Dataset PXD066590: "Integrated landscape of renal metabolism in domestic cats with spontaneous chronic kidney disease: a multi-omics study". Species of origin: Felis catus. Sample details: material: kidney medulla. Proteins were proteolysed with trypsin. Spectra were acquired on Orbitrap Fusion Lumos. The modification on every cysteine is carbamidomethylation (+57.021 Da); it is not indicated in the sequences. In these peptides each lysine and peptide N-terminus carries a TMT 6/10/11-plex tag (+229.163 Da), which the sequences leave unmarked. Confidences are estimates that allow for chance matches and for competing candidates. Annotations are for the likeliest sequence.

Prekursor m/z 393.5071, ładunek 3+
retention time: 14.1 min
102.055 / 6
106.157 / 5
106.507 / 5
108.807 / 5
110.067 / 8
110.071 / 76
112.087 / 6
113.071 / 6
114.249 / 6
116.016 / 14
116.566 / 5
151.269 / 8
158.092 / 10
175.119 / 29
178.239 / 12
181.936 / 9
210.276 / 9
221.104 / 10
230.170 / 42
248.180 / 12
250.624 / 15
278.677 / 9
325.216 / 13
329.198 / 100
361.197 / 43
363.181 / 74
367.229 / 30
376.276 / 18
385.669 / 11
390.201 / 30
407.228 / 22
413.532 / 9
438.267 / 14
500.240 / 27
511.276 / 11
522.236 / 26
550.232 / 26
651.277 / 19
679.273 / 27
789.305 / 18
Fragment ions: 175.119 y1 +R, 363.181 y3 +GM, 500.240 y4 +H, 250.624 y4^2, 789.305 y6 +CE, 390.201 b1 +C, 550.232 b2 +C, 679.273 b3 +E, 158.092 y1-17, 522.236 a2, 651.277 a3, 102.055 Imm-E, 110.071 Imm-H, 112.087 Imm-R-17, 230.170 tag ion
Plausible peptides: {"CCEHGMR": "99%"}
Calculated mass: 1177.4994 Da; Precursor error: +0.1 ppm; Explained intensity: 52%; From protein: Complement C3 (C3, A0ABI8ASK7); Stretches of unproven order: G5-M6